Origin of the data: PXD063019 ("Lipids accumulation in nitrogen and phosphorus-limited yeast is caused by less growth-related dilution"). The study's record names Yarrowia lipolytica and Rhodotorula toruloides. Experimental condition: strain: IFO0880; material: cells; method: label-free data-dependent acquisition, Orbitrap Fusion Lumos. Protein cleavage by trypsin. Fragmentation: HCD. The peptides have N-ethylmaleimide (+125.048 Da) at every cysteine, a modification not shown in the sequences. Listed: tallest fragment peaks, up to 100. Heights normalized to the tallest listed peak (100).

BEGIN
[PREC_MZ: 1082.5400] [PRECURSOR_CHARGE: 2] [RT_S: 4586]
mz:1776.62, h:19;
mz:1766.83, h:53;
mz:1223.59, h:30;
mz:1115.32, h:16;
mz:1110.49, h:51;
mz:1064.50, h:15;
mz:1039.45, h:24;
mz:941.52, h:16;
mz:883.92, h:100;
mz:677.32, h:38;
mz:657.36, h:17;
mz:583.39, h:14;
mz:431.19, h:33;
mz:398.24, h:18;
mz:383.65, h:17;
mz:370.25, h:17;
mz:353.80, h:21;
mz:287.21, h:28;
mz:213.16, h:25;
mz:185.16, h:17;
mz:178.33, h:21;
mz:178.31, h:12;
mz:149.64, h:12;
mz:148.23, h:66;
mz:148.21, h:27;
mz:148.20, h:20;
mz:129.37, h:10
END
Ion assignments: y7 (677.32) | y10 (1039.45) | y11 (1110.49) | y12 (1223.59) | y17 (1766.83) | y17²⁺ (883.92) | b2 (213.16) | b4 (398.24) | b9 (941.52) | a2 (185.16) | a4 (370.25) | internal PGFE (431.19) | internal PGFEIL (657.36)
What it could be:
1. IVGQPGFEILATM(ox)NPGGDFGK - very likely
Calculated monoisotopic mass: 2163.0670 Da | Intensity explained: 59% | Backbone bonds with an ion: 6 of 20 | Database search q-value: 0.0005